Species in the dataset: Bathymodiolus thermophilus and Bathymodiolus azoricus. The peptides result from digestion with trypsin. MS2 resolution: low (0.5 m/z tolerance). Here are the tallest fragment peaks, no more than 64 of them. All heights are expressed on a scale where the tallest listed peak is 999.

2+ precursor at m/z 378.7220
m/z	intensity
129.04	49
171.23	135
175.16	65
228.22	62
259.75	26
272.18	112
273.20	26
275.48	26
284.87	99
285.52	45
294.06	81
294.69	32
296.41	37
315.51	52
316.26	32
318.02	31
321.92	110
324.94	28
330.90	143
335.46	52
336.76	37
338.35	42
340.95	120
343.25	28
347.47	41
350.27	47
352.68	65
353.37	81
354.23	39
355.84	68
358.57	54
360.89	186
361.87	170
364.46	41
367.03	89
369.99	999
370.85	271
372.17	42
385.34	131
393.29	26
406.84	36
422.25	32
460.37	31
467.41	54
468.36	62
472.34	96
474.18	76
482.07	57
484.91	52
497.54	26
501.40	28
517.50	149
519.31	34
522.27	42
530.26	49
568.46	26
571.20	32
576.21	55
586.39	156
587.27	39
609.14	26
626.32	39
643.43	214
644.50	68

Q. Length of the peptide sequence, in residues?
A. 7 amino acid residues.

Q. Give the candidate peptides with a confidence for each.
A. IGNSLPR
Conf.: 0.98

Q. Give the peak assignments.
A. parent-H2O^2 369.99, y6 643.43, y5 586.39, b2 171.23, y3 385.34, y2 272.18, y5-H2O^2 284.87, y4 472.34, y6+i 644.50, y1 175.16, b5-NH3 468.36, b4 372.17, y5+i 587.27, y5-H2O 568.46

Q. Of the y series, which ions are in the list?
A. y1, y2, y3, y4, y5 and y6.

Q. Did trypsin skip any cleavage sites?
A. Zero missed sites.

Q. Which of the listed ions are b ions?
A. b2 and b4.